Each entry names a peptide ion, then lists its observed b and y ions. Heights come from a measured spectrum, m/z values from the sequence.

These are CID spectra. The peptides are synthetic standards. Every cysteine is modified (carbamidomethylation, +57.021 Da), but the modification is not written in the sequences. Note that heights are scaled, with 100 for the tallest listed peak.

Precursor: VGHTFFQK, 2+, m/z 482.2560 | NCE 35
404.211	100 (y6++);
395.204	49 (b4);
432.722	28 (y7++);
670.356	27 (y5);
817.399	12 (b7);
294.156	11 (b3);
569.308	11 (y4);
422.240	5 (y3);
689.341	5 (b6);
542.272	3 (b5);
807.415	3 (y6);
864.436	3 (y7);
147.113	2 (y1);
275.171	1 (y2)

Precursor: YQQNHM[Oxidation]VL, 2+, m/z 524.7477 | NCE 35
459.200	100 (b7++);
757.366	32 (y6);
292.129	24 (b2);
409.666	15 (b6++);
515.265	14 (y4);
629.308	7 (y5);
818.325	6 (b6);
378.206	5 (y3);
443.216	5 (y7++);
917.393	5 (b7);
420.188	4 (b3);
671.290	4 (b5);
231.170	3 (y2);
379.187	2 (y6++);
885.425	2 (y7)

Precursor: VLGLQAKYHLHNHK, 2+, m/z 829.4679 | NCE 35
785.417	100 (y6);
756.415	61 (b13++);
948.480	61 (y7);
1123.662	56 (b10);
873.519	44 (b8);
1076.575	39 (y8);
535.274	33 (y4);
1010.578	33 (b9);
1260.721	33 (b11);
694.881	28 (y11++);
723.392	28 (y12++);
779.934	28 (y13++);
398.215	22 (y3);
1374.764	22 (b12);
284.172	17 (y2);
511.324	17 (b5);
582.361	17 (b6);
630.864	17 (b11++);
638.339	17 (y10++);
648.358	17 (y5);
710.456	17 (b7);
355.732	11 (b7++);
383.265	11 (b4);
562.335	11 (b10++);
1147.612	11 (y9);
574.310	6 (y9++)

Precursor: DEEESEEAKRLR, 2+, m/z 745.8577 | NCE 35
688.344	100 (y11++);
623.823	29 (y10++);
494.780	19 (y8++);
559.302	15 (y9++);
643.436	8 (y5);
386.743	6 (y6++);
772.479	4 (y6);
1316.596	4 (b11);
288.203	3 (y2);
658.802	3 (b11++);
444.304	2 (y3);
572.399	2 (y4);
1203.512	2 (b10);
245.077	1 (b2);
503.162	1 (b4);
719.237	1 (b6)

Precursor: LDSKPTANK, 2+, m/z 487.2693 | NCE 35
373.214	100 (y7++);
530.293	78 (y5);
430.727	26 (y8++);
745.420	18 (y7);
229.118	9 (b2);
658.388	6 (y6);
827.426	5 (b8);
713.383	3 (b7);
860.447	3 (y8);
261.156	2 (y2);
316.150	2 (b3);
332.193	2 (y3);
433.241	2 (y4);
444.245	2 (b4);
147.113	1 (y1);
217.124	1 (y4++);
329.698	1 (y6++)